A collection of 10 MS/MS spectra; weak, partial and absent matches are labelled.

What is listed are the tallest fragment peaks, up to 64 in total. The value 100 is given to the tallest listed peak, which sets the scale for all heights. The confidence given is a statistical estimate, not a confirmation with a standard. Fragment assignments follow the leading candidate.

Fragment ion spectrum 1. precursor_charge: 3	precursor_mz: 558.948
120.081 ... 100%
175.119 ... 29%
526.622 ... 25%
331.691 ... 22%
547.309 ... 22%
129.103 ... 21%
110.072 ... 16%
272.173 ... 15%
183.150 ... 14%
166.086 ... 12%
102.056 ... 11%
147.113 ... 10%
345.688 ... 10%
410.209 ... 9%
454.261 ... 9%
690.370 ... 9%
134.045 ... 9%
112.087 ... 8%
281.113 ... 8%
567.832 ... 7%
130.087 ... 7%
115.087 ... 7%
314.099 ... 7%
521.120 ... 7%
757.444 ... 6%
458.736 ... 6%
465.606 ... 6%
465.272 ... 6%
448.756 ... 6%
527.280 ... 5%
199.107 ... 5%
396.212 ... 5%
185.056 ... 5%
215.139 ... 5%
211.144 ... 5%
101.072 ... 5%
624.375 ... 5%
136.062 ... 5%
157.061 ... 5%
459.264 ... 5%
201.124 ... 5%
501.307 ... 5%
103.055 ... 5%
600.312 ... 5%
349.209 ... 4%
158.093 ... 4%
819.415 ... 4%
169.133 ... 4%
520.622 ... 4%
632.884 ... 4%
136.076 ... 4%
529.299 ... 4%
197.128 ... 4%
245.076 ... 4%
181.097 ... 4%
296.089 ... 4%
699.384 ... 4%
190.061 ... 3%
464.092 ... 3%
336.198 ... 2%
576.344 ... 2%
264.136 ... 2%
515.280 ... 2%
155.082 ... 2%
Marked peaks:
147.113,y1
349.209,y3
547.309,y5
757.444,y7
129.103,y1-H2O
130.087,y1-NH3
529.299,y5-H2O
690.370,b6-H3PO4
345.688,b6-H3PO4++
819.415,b7-H3PO4
410.209,b7-H3PO4++
458.736,b8-H3PO4++
515.280,b9-H3PO4++
201.124,a2
102.056,imm(E)
110.072,imm(H)
112.087,imm(R-NH3)
Proposed sequence: LDRVS[Phospho]HEPIPTTTK via the M+1 peak (90%)
PTMs: phosphorylation on S5
Theoretical neutral mass: 1672.8186 Da
Explained intensity: 27%

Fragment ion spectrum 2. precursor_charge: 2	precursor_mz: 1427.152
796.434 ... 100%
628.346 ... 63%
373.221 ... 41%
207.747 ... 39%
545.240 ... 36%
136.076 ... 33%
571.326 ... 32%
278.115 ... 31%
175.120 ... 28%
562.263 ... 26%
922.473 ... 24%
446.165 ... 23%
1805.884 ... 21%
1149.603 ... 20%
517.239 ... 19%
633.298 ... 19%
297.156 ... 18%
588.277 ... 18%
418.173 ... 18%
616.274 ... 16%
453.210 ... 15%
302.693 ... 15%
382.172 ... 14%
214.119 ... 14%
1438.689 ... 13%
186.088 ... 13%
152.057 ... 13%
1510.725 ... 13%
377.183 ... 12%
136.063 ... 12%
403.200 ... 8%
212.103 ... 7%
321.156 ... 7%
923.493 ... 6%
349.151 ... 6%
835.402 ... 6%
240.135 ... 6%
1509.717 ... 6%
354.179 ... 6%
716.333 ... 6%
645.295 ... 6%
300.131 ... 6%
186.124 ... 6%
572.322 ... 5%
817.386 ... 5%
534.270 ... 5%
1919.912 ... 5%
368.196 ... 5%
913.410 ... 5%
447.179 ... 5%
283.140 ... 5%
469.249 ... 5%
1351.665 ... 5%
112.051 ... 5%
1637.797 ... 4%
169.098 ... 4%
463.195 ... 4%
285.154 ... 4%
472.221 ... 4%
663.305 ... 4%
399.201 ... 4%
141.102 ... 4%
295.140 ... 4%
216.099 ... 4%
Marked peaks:
175.120,y1
373.221,y3
571.326,y5
628.346,y6
796.434,y8
186.088,b3
349.151,b4
463.195,b5
562.263,b6
633.298,b7
835.402,b9
922.473,y10-H3PO4
1149.603,y12-H3PO4
1351.665,y14-H3PO4
1438.689,y15-H3PO4
1509.717,y16-H3PO4
1637.797,y17-H3PO4
1805.884,y19-H3PO4
1919.912,y20-H3PO4
446.165,b5-NH3
545.240,b6-NH3
616.274,b7-NH3
716.333,b8-H2O
817.386,b9-H2O
321.156,a4
534.270,a6
141.102,int. PA-CO
169.098,int. PA
186.124,int. NV-CO
212.103,int. NP
214.119,int. NV
216.099,int. TN
278.115,int. YN
283.140,int. NPA
297.156,int. PAQ
368.196,int. PAQA
377.183,int. YNV
136.076,imm(Y)
1510.725,y16-H3PO4 13C
Proposed sequence: GGAYNVATTNPAQASSDNLGS[Phospho]PAGPTPTR via the M+1 peak (99%)
PTMs: phosphorylation on S21
Theoretical neutral mass: 2851.2774 Da
Explained intensity: 74%

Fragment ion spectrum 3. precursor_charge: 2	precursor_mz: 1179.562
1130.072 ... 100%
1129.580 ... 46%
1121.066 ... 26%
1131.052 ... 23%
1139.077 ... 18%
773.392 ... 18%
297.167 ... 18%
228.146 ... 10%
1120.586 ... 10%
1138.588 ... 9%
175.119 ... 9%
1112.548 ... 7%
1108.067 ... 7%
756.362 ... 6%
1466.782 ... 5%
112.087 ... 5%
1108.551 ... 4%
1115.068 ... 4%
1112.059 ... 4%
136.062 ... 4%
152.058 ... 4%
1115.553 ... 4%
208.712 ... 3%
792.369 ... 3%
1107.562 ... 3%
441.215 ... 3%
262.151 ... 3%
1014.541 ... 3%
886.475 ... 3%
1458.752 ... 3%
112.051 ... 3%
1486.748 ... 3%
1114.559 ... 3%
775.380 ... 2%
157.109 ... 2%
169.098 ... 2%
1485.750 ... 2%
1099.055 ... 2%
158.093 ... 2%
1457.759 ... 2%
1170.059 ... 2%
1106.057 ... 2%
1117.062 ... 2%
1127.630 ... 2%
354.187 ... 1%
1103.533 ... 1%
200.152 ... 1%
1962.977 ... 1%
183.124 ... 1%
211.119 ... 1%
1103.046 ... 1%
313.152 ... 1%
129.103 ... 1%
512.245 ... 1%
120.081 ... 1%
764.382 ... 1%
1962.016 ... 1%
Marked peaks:
175.119,y1
262.151,y2
773.392,y7
886.475,y8
1014.541,y9
1127.630,y10
1466.782,y13
228.146,b2
792.369,b14++
157.109,y1-H2O
158.093,y1-NH3
756.362,y7-NH3
211.119,b2-NH3
297.167,b3-H3PO4
354.187,b4-H3PO4
441.215,b5-H3PO4
1485.750,b14-H3PO4
200.152,a2
1129.580,parent-H3PO4++
1170.059,parent-NH3++
313.152,int. PSQ
512.245,int. PSQQA
112.087,imm(R-NH3)
1130.072,parent-H3PO4++ 13C
1486.748,b14-H3PO4 13C
Proposed sequence: RAS[Phospho]GSYSTPQNIQIPSQQASR via the M+2 peak (90%)
PTMs: phosphorylation on S3
Theoretical neutral mass: 2355.0969 Da
Explained intensity: 61%

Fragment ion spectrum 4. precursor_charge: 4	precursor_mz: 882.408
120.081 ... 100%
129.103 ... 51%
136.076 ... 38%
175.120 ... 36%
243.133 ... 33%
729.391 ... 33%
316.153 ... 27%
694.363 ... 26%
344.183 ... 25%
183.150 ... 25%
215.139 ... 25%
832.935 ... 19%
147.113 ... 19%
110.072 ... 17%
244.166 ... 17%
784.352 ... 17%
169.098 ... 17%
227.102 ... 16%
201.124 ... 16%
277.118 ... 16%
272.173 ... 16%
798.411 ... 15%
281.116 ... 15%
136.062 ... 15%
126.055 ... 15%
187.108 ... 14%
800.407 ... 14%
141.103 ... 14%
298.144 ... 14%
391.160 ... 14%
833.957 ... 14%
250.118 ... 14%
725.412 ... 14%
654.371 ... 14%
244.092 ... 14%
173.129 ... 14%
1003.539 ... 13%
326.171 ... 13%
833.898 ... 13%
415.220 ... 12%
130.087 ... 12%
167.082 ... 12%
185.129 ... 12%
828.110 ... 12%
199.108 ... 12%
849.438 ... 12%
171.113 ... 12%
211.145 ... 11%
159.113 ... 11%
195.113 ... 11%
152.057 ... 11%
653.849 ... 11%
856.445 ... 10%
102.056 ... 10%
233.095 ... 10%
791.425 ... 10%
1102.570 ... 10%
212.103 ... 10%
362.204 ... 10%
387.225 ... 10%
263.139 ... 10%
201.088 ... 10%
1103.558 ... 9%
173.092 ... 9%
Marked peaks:
147.113,y1
362.204,y4
729.391,y8
243.133,b2
344.183,b3
129.103,y1-H2O
130.087,y1-NH3
173.092,y4-NH3++
798.411,y9-H3PO4
326.171,b3-H2O
215.139,a2
391.160,int. FEN
102.056,imm(E)
120.081,imm(F)
136.076,imm(Y)
Proposed sequence: LETMFENYPPPEEIKS[Phospho]PVATFKS[Phospho]PQAAAGSK via the M+2 peak (35%); or LETMFENYPPPEEIKSPVAT[Phospho]FKS[Phospho]PQAAAGSK via the M+2 peak (15%); or LETMFENY[Phospho]PPPEEIKSPVATFKS[Phospho]PQAAAGSK via the M+2 peak (5%)
The site of the modification is ambiguous.

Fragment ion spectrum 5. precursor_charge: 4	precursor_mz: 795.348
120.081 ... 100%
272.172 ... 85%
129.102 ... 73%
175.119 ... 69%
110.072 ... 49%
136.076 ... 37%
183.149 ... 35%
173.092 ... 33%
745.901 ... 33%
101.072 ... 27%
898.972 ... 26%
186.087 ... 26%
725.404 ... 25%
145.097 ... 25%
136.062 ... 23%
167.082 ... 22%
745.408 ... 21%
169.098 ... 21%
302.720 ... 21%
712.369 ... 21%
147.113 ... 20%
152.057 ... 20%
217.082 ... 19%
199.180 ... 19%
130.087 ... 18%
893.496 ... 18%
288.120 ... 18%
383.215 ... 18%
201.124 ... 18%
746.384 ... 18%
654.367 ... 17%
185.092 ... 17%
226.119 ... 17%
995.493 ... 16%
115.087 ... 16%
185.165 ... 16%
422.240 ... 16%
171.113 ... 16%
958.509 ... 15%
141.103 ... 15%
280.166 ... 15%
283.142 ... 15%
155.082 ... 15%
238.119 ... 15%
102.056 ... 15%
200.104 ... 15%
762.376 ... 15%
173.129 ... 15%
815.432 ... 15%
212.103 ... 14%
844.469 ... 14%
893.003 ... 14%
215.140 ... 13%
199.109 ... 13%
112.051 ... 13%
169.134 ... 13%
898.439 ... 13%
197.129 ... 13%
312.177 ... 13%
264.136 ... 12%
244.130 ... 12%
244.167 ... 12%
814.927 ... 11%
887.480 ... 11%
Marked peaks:
175.119,y1
312.177,y2
383.215,y3
654.367,y6
725.404,y7
173.092,b2
244.130,b3
155.082,b2-H2O
226.119,b3-H2O
145.097,a2
101.072,imm(Q)
110.072,imm(H)
120.081,imm(F)
Proposed sequence: TAAQFSVS[Phospho]PSTFQS[Phospho]PISSSSFM[Oxidation]ASALAHR via the M+2 peak (25%); or TAAQFS[Phospho]VSPSTFQS[Phospho]PISSSSFM[Oxidation]ASALAHR via the M+2 peak (10%); or TAAQFS[Phospho]VS[Phospho]PSTFQSPISSSSFM[Oxidation]ASALAHR via the M+2 peak (5%)
The site of the modification is ambiguous.

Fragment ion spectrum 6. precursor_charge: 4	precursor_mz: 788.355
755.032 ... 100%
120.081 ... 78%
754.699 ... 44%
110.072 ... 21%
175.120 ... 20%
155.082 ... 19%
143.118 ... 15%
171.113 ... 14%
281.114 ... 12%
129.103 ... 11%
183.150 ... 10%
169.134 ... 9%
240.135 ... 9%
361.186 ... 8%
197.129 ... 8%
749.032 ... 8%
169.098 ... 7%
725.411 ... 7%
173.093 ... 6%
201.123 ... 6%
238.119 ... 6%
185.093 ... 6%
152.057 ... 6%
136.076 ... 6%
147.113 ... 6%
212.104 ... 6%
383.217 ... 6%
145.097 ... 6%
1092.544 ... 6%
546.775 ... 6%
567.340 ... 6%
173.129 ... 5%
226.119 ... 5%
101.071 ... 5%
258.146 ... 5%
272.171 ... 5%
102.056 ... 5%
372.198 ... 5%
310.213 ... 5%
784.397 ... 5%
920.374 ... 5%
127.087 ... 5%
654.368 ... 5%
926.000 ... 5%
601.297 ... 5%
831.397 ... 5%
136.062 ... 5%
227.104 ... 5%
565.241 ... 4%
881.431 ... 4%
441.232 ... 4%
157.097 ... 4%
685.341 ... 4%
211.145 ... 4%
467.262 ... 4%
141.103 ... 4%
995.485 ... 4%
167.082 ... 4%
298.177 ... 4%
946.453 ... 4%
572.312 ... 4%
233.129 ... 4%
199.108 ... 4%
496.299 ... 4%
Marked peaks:
175.120,y1
272.171,y2
572.312,y5
784.397,y7
881.431,y8
441.232,y8++
995.485,y10
1092.544,y11
546.775,y11++
831.397,y17-NH3++
565.241,b12-H3PO4++
101.071,imm(Q)
110.072,imm(H)
136.076,imm(Y)
Proposed sequence: GHSSHQS[Phospho]QGSGPLMPASAPYPGGPPDSNVPR via the M+1 peak (15%); or GHSSHQSQGS[Phospho]GPLMPASAPYPGGPPDSNVPR via the M+1 peak (10%); or GHSS[Phospho]HQSQGSGPLMPASAPYPGGPPDSNVPR via the M+1 peak (10%); or GHSSHQSQGSGPLMPASAPY[Phospho]PGGPPDSNVPR via the M+1 peak (10%)
The site of the modification is ambiguous.

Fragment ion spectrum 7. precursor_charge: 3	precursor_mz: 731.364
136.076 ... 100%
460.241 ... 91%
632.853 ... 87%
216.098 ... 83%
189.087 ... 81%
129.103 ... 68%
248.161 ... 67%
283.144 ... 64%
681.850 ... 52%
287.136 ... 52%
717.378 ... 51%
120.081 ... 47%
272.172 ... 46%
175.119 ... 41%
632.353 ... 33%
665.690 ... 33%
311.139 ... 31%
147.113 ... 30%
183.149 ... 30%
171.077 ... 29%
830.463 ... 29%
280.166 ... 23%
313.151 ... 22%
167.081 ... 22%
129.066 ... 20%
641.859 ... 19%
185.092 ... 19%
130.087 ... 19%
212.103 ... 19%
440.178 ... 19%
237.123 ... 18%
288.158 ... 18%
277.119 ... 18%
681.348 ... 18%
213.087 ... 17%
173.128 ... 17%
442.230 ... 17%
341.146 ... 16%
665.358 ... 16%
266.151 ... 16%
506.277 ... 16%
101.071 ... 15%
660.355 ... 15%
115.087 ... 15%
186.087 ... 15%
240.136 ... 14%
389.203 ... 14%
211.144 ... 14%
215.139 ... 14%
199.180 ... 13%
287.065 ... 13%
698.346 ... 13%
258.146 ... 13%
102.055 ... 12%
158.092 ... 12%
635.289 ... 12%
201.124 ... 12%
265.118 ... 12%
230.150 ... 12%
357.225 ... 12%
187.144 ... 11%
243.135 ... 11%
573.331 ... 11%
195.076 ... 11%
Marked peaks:
147.113,y1
248.161,y2
460.241,y4
573.331,y5
660.355,y6
717.378,y7
830.463,y8
216.098,b2
287.136,b3
129.103,y1-H2O
130.087,y1-NH3
230.150,y2-H2O
442.230,y4-H2O
341.146,b4-NH3
240.136,int. SVA-H2O
258.146,int. SVA
Proposed sequence: TNAANSPSVAAS[Phospho]PLLGSLPDTK via the M+1 peak (65%); or TNAANS[Phospho]PSVAASPLLGSLPDTK via the M+1 peak (20%); or TNAANSPS[Phospho]VAASPLLGSLPDTK via the M+1 peak (5%)
The site of the modification is ambiguous.

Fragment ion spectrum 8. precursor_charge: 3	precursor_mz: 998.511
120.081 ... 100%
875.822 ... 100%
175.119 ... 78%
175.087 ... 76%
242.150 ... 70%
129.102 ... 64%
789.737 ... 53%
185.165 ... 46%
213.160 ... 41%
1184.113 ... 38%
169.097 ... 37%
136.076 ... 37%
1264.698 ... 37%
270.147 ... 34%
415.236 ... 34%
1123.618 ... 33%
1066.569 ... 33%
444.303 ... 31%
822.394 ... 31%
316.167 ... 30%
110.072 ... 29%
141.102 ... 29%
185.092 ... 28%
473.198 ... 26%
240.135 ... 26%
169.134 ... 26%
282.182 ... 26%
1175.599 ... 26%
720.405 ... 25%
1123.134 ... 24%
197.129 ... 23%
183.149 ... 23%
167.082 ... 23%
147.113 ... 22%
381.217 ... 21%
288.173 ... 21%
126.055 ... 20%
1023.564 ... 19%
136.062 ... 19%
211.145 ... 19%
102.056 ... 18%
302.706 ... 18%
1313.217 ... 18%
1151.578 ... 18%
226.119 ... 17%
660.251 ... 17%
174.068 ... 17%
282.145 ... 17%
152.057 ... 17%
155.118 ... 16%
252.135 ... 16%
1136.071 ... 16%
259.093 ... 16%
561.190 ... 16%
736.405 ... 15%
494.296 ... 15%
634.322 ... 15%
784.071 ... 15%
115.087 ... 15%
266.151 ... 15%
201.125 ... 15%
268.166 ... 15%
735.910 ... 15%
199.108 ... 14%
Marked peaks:
175.119,y1
444.303,y3
1066.569,y21++
1123.134,y22++
1264.698,y25++
1313.217,y26++
875.822,y26+++
270.147,b3-H3PO4
1123.618,b12-H3PO4
136.076,imm(Y)
Proposed sequence: S[Phospho]SIPPSVLSATTAIAAGTPGVYKPSDLRR via the M+1 peak (50%); or SS[Phospho]IPPSVLSATTAIAAGTPGVYKPSDLRR via the M+1 peak (25%)
The site of the modification is ambiguous.

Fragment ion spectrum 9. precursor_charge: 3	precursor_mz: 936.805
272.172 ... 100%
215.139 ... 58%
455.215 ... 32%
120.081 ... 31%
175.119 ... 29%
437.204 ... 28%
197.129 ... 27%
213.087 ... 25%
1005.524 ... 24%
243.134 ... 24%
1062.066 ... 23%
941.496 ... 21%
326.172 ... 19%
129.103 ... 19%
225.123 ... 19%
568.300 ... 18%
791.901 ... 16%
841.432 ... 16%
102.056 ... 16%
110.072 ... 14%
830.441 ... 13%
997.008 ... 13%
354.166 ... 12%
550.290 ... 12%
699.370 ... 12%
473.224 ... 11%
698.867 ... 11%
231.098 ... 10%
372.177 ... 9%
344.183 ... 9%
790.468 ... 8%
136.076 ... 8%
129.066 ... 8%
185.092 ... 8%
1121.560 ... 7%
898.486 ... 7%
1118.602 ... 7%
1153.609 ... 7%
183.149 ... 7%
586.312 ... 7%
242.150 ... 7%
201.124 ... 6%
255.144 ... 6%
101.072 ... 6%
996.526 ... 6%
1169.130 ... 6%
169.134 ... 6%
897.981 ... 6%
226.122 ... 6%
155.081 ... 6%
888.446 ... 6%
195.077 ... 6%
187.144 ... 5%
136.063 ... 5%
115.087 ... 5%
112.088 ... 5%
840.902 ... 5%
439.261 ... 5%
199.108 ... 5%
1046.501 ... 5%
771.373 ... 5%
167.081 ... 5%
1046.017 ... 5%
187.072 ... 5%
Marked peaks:
175.119,y1
272.172,y2
243.134,b2
372.177,b3
473.224,b4
586.312,b5
255.144,y2-NH3
771.373,y8-H3PO4
698.867,y14-H3PO4++
791.901,y16-H3PO4++
841.432,y17-H3PO4++
897.981,y18-H3PO4++
941.496,y19-H3PO4++
1005.524,y20-H3PO4++
1062.066,y21-H3PO4++
1169.130,y23-H3PO4++
225.123,b2-H2O
354.166,b3-H2O
455.215,b4-H2O
568.300,b5-H2O
1118.602,b22-H2O++
102.056,a1
215.139,a2
344.183,a3
129.066,int. GA
169.134,int. PV-CO
187.072,int. GE
197.129,int. PV
201.124,int. SL
213.087,int. ET-H2O
231.098,int. ET
242.150,int. IQ
101.072,imm(Q)
112.088,imm(R-NH3)
699.370,y14-H3PO4++ 13C
898.486,y18-H3PO4++ 13C
Proposed sequence: EIETLIQSLVGESRPVSVSTGANS[Phospho]PR via the M+2 peak (45%); or EIETLIQSLVGESRPVS[Phospho]VSTGANSPR via the M+2 peak (25%); or EIETLIQSLVGESRPVSVS[Phospho]TGANSPR via the M+2 peak (15%); or EIETLIQSLVGES[Phospho]RPVSVSTGANSPR via the M+2 peak (5%)
The site of the modification is ambiguous.

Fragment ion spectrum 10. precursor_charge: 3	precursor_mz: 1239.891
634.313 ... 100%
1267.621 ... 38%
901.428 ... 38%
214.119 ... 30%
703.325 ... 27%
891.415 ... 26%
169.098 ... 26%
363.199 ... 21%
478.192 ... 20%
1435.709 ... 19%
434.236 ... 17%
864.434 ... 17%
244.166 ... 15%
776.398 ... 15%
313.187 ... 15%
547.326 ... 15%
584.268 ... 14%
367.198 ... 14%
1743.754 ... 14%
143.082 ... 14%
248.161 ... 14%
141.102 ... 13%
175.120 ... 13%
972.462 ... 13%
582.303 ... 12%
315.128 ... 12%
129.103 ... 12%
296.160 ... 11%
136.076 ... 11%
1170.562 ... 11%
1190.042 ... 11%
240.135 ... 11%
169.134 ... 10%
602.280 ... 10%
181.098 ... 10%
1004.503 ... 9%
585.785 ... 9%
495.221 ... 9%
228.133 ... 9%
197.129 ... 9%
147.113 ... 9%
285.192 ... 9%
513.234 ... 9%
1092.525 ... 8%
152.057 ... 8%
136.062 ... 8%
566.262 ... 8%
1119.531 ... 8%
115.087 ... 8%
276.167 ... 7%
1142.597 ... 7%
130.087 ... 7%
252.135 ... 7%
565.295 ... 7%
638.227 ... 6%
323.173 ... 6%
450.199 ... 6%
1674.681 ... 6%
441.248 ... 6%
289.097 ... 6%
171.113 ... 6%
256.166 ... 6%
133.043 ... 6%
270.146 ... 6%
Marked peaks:
147.113,y1
248.161,y2
703.325,y6
901.428,y8
972.462,y9
1170.562,y11
585.785,y11++
1267.621,y12
634.313,y12++
1435.709,y14
602.280,b7
129.103,y1-H2O
130.087,y1-NH3
240.135,b3-H2O
513.234,b6-H2O
584.268,b7-H2O
214.119,int. AAA
252.135,int. PAT-H2O
256.166,int. IAA
270.146,int. PAT
296.160,int. PTP
367.198,int. APPT
565.295,int. PPTAPT
Proposed sequence: SLGDASAPATS[Phospho]PTPDSGS[Phospho]PVIAAAPAPPTAPTPNDETK via the M+1 peak (20%); or SLGDASAPATS[Phospho]PT[Phospho]PDSGSPVIAAAPAPPTAPTPNDETK via the M+1 peak (10%); or SLGDASAPATSPT[Phospho]PDSGS[Phospho]PVIAAAPAPPTAPTPNDETK via the M+1 peak (5%)
The site of the modification is ambiguous.

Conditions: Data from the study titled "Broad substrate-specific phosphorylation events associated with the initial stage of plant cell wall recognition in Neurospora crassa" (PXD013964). Taxon: Neurospora crassa. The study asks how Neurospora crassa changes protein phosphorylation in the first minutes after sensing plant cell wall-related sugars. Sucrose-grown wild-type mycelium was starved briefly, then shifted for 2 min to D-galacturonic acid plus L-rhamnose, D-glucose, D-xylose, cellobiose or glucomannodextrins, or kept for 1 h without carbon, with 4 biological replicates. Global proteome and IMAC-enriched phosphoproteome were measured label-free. The peptides come from proteins digested with trypsin. MS instrument: Q Exactive.